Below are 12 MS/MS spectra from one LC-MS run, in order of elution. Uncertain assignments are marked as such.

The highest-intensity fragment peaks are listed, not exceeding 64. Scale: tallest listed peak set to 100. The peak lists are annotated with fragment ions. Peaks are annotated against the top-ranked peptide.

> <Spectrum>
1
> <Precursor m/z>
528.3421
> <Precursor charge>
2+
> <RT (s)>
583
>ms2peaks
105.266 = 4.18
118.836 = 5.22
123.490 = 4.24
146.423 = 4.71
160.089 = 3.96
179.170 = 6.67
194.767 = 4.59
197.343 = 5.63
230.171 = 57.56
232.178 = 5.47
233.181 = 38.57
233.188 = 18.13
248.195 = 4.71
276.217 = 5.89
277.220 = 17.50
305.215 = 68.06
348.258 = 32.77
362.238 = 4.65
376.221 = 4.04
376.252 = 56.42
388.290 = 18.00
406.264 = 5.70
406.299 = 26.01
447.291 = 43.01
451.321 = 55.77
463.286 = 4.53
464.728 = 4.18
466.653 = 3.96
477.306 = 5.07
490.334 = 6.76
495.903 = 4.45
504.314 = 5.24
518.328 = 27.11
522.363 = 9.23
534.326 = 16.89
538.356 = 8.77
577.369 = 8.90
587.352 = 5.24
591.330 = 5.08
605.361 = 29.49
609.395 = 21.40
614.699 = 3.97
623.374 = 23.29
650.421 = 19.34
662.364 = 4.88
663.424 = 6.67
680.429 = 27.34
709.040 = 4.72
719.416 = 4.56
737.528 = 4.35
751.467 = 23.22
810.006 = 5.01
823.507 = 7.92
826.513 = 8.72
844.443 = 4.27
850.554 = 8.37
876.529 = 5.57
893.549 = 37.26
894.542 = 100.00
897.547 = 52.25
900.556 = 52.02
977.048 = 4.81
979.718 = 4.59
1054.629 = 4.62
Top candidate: unassigned

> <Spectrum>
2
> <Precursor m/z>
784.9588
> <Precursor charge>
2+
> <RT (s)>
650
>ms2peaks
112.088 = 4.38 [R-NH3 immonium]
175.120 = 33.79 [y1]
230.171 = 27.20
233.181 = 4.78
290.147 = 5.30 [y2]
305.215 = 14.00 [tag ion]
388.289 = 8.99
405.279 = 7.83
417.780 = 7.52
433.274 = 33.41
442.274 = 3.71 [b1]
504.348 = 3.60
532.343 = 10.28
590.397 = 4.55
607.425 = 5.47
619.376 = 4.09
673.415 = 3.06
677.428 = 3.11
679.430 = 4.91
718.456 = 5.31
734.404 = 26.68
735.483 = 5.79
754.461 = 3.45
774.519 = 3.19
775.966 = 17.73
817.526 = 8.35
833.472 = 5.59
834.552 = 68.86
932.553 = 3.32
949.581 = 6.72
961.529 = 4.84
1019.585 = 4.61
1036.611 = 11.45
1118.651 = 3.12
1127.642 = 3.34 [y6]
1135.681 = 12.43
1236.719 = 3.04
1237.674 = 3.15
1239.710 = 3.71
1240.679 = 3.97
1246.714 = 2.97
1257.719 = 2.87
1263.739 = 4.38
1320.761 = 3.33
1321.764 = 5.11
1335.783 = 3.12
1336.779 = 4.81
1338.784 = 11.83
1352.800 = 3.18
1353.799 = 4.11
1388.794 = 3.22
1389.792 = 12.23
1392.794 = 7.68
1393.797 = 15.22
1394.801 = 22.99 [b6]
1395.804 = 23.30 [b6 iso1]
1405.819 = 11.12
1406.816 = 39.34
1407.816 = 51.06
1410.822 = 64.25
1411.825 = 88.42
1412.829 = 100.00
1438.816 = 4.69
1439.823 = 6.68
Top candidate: [+304.2071]-HYK[+304.2071]IEDR [85%]

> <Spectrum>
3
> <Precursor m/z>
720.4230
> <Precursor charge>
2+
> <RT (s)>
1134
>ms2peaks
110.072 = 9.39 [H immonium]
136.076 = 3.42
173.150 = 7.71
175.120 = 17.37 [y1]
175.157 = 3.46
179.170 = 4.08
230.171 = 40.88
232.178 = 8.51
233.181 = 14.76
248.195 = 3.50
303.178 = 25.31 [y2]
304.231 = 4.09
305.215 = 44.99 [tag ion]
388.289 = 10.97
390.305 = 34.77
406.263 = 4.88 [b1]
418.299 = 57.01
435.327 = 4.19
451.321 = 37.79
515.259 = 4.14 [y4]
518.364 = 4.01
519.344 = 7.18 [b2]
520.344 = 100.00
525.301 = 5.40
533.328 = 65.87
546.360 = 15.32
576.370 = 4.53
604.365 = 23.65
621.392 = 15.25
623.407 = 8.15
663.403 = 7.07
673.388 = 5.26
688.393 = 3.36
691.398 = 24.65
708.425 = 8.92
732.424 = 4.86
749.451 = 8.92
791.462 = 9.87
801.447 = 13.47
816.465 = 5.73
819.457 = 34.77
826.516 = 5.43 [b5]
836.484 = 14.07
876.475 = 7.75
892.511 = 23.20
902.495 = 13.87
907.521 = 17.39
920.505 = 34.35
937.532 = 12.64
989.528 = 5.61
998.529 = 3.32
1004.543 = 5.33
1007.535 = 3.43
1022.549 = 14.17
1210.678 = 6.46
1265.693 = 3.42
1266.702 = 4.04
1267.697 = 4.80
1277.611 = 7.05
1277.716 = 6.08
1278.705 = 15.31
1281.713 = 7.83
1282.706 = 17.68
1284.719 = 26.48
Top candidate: [+304.2071]-TLIGHVPDQR [80%]

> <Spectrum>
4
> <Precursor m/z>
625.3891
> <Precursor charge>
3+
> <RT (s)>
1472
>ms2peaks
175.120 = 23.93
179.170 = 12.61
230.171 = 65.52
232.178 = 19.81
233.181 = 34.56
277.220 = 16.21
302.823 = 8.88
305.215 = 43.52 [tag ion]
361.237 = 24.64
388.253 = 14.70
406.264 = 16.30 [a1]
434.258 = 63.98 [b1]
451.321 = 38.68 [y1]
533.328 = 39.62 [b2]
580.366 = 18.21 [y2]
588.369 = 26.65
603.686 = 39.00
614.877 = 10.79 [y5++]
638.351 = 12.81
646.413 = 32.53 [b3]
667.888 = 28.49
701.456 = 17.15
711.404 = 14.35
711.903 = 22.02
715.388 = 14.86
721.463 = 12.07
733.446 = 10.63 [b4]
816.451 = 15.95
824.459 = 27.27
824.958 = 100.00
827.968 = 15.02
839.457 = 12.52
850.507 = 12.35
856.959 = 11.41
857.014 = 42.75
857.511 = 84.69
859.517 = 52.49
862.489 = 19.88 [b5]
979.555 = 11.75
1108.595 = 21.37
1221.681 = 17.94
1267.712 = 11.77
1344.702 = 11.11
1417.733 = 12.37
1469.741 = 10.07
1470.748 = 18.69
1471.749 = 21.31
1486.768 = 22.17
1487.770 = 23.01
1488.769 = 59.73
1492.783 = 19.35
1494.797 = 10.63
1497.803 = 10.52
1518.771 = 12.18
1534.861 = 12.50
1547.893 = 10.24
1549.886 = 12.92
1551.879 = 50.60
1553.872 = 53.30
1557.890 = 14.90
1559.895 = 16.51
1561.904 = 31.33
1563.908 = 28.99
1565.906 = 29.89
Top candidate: [+304.2071]-EVLSEK[+304.2071]EK[+304.2071] [99%]
Likely also present: [+304.2071]-M[+15.9949]SLIEEEGGK[+304.2071]R [z=3] - 175.120 y1, 721.463 y4, 850.507 y5, 979.555 y6, 1108.595 y7, 1221.681 y8

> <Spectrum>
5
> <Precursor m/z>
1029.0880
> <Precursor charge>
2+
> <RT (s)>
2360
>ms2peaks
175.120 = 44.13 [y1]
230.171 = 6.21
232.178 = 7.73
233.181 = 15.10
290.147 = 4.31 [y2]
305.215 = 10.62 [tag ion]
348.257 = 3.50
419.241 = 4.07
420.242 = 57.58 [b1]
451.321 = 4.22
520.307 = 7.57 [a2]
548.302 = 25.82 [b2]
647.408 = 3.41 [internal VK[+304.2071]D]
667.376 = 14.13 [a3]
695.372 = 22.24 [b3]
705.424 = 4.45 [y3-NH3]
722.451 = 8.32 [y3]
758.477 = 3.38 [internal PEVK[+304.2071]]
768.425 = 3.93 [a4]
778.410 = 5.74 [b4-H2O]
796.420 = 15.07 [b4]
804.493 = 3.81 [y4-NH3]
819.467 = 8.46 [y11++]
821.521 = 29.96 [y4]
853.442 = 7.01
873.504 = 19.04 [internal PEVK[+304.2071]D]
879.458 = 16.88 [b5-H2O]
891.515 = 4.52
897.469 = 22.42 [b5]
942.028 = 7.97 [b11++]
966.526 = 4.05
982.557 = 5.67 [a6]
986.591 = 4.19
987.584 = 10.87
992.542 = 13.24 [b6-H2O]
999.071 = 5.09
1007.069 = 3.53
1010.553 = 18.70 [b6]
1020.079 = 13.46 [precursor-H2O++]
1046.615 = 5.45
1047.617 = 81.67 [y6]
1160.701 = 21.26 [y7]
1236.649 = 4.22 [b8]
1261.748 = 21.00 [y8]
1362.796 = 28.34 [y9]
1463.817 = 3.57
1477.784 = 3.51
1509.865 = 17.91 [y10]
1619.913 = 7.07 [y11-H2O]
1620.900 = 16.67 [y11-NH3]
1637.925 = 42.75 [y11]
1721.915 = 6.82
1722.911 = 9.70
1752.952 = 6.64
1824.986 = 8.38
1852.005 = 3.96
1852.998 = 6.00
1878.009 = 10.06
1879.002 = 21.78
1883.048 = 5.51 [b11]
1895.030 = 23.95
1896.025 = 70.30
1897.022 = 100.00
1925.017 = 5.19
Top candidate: [+304.2071]-DQFTTLPEVK[+304.2071]DR [99%]

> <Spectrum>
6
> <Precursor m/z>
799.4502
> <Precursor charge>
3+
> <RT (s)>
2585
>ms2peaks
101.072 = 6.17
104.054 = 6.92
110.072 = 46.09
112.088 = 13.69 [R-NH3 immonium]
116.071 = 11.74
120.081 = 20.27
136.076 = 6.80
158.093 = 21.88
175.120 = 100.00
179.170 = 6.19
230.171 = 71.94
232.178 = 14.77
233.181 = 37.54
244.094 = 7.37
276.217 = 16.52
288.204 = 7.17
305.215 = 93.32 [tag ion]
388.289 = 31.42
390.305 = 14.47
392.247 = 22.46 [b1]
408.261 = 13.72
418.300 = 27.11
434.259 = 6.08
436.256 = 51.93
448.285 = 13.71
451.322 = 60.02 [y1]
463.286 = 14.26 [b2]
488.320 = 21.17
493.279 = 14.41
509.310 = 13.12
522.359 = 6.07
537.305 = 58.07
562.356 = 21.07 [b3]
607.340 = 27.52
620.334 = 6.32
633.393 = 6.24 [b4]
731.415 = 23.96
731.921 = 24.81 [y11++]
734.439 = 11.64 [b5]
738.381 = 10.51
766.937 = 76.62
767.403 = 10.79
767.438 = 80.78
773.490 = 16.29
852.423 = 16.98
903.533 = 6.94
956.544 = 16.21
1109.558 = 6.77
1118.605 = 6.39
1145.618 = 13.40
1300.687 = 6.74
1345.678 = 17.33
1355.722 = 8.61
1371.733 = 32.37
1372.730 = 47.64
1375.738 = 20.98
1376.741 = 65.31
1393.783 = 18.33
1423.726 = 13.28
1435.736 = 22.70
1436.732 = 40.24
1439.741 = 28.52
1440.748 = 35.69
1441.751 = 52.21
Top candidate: [+304.2071]-SAVATAESLGLDRPASDK[+304.2071] [70%]

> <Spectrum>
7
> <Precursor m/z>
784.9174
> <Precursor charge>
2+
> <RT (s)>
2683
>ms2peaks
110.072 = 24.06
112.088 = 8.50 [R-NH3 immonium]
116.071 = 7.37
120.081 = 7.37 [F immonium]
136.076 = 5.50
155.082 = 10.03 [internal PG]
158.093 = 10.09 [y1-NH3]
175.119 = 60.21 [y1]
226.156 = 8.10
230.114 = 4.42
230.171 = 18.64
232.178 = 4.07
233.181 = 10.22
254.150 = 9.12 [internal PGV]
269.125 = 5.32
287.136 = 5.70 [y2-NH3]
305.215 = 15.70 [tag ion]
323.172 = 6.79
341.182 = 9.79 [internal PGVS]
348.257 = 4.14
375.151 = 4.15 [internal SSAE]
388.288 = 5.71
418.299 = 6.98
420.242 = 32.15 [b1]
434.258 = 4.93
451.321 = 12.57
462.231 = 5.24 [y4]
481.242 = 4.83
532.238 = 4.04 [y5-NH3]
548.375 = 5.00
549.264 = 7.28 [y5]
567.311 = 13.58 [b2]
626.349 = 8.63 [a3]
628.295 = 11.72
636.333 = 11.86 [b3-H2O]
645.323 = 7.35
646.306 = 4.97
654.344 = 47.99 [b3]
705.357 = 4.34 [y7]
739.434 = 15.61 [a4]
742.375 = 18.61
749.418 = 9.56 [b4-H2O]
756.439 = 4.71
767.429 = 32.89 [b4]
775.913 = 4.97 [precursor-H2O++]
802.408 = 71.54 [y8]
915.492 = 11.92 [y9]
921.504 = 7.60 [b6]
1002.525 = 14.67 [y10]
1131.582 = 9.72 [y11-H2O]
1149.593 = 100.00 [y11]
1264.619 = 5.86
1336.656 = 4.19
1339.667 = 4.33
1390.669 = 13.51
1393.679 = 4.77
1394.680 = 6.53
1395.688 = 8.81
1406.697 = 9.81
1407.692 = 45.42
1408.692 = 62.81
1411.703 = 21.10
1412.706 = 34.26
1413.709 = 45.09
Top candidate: [+304.2071]-DFSIPGVSSAER [99%]

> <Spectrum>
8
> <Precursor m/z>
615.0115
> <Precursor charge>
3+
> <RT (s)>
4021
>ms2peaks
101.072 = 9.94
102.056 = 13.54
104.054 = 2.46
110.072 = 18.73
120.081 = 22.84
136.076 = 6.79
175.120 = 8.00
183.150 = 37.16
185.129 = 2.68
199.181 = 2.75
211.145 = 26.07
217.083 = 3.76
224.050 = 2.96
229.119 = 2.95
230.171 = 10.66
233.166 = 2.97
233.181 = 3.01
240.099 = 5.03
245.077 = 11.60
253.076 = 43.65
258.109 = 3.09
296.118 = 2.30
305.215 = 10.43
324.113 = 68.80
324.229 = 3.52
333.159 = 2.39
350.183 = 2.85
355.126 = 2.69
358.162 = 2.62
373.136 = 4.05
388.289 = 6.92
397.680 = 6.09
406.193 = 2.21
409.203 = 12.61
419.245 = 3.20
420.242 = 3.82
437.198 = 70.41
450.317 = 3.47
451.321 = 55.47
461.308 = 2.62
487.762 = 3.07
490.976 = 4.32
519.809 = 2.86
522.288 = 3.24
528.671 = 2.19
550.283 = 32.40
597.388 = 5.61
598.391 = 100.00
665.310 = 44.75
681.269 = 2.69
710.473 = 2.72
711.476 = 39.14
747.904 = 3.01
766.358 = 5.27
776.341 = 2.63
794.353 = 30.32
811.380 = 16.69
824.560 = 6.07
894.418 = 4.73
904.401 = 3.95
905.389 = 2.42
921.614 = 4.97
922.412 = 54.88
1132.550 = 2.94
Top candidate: unassigned

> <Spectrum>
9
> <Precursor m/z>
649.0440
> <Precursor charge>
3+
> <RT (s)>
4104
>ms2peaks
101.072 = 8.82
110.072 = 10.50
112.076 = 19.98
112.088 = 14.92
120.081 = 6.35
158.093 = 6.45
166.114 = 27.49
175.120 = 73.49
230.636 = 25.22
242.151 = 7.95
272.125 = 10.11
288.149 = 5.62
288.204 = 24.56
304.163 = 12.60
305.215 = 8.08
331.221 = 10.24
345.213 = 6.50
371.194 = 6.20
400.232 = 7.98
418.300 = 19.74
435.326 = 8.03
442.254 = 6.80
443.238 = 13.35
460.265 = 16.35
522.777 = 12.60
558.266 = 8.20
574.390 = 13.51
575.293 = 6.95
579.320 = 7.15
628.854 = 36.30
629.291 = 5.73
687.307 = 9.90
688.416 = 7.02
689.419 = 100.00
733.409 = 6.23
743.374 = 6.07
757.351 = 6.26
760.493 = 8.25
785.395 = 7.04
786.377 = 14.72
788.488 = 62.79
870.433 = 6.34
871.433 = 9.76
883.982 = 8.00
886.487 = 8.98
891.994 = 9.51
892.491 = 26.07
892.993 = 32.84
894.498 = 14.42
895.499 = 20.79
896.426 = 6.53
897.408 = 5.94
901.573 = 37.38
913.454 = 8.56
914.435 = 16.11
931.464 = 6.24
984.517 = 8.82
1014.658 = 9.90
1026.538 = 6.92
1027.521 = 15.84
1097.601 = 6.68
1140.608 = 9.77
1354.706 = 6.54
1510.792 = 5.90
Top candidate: not identified

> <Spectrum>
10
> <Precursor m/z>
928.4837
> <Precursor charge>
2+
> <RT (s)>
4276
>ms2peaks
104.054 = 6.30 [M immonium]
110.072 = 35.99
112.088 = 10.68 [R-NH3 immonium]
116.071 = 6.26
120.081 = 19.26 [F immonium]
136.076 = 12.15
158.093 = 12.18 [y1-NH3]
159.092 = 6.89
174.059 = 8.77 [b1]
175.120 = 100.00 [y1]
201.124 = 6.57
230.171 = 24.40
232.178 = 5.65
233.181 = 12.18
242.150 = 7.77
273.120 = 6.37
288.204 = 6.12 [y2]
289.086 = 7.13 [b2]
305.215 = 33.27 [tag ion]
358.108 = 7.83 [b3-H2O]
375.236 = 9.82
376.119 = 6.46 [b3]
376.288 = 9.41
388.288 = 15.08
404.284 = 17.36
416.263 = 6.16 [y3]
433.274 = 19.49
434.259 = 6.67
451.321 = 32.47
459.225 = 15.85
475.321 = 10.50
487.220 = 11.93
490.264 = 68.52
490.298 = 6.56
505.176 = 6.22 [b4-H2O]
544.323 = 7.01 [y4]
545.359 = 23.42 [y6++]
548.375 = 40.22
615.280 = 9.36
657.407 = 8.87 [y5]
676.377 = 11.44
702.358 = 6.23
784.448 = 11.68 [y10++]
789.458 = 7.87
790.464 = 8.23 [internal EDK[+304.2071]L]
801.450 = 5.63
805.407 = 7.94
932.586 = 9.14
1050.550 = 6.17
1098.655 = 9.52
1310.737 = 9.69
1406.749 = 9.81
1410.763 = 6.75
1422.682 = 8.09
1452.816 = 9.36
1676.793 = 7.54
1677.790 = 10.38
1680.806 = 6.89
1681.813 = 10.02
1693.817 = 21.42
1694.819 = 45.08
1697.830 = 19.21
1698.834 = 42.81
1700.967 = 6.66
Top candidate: [+42.0106]-MDSFEDK[+304.2071]LQQLR [95%]
Likely also present: [+304.2071]-QGWLMEVTDSLDR [z=2] - 490.264 y4, 490.298 b2, 676.377 b3, 789.458 b4, 805.407 y7

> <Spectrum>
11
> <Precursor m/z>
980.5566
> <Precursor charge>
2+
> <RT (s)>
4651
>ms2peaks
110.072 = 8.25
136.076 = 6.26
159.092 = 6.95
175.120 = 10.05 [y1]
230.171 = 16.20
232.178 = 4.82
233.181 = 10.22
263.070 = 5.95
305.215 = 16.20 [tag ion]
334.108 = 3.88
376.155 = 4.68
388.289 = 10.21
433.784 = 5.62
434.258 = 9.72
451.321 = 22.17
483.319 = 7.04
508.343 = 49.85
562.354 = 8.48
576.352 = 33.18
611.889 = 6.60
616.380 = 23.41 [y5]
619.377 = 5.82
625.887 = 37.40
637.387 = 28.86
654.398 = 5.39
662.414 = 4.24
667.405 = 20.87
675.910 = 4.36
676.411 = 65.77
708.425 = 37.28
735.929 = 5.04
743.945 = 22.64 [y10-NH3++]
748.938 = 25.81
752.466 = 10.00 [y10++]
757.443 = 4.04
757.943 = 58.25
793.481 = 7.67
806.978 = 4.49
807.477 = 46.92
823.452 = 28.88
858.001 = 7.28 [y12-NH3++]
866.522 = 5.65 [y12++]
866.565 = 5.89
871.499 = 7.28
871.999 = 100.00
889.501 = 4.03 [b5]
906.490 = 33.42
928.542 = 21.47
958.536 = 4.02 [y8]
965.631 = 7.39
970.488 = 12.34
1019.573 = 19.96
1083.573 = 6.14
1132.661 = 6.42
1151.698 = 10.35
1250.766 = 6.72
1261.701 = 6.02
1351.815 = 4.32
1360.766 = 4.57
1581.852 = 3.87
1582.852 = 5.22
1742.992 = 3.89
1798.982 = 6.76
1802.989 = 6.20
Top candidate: [+42.0106]-ADIDK[+304.2071]LNIDSIIQR [60%]

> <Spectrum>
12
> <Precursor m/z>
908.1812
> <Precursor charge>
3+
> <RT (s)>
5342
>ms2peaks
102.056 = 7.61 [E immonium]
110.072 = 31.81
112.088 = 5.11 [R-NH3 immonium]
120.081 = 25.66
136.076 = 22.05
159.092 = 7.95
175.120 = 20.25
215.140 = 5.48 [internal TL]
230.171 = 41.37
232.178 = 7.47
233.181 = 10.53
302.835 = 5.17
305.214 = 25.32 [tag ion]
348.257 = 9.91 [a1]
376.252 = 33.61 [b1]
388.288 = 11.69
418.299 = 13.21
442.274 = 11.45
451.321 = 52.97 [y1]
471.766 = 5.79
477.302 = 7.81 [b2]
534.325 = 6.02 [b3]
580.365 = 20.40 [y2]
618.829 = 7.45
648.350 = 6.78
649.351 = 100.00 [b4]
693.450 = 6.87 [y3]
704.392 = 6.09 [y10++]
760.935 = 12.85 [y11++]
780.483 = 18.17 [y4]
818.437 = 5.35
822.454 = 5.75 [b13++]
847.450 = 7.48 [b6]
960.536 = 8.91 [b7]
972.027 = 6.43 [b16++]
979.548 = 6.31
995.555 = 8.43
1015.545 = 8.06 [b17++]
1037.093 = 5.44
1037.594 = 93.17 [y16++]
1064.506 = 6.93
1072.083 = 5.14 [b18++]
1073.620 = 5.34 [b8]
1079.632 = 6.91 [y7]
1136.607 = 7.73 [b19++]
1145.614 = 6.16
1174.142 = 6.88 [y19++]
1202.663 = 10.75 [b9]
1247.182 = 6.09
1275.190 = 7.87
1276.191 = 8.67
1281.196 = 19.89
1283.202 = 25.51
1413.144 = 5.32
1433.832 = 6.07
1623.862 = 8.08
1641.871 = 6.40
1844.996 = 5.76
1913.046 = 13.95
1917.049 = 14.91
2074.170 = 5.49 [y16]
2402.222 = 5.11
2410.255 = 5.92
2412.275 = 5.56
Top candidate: [+304.2071]-ATGDPTLLELGRDAVESIEK[+304.2071] [99%]

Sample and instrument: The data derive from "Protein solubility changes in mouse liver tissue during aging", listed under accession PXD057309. Species sampled: Mus musculus. The sample: run type: fraction series; material: liver; fraction: 40. Cleaved with trypsin. MS2 spectra: HCD, acquired on Orbitrap Exploris 480.